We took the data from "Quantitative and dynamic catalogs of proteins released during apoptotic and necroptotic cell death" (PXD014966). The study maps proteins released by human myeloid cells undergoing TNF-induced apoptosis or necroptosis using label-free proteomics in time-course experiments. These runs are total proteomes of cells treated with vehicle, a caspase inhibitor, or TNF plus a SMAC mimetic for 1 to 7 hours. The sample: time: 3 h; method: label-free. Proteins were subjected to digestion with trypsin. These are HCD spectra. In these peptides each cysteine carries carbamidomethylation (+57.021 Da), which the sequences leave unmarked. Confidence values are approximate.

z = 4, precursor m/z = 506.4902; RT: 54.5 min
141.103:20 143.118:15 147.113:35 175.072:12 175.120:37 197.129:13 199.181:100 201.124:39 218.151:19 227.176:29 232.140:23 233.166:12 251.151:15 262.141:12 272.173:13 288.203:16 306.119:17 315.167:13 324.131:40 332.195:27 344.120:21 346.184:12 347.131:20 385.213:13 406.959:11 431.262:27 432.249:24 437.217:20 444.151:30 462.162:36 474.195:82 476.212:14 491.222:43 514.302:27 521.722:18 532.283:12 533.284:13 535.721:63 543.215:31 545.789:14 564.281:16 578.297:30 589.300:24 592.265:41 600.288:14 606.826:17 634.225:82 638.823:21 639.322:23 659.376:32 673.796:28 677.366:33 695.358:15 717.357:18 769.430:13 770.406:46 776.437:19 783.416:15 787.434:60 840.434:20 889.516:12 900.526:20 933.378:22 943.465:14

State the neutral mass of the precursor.
Neutral mass: 2021.932 Da; formula: (m/z − 1.00728) × 4.

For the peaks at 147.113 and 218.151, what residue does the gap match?
That is a gap of 71.038, so it matches alanine (A) (residue mass 71.037).

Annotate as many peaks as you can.
147.11 y1 | 201.12 y2-NH3 | 218.15 y2 | 306.12 internal GEH-H2O | 315.17 y3-NH3 | 324.13 internal GEH | 332.20 y3 | 431.26 y4 | 437.22 internal LGEH | 474.20 b4 | 514.30 y5-CH4SO | 535.72 b9++ | 545.79 y9++ | 578.30 y5 | 592.27 b10++ | 606.83 y11-CH4SO++ | 634.23 b5 | 638.82 y11++ | 639.32 y11++ isotope | 673.80 b11++ | 677.37 y6 | 695.36 y12++ | 776.44 y7-CH4SO | 840.43 y7 | 889.52 y8-CH4SO | 933.38 b8

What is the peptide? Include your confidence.
DRSDCLGEHLYVM(+15.99)VNAK
Certainty: secure, 99%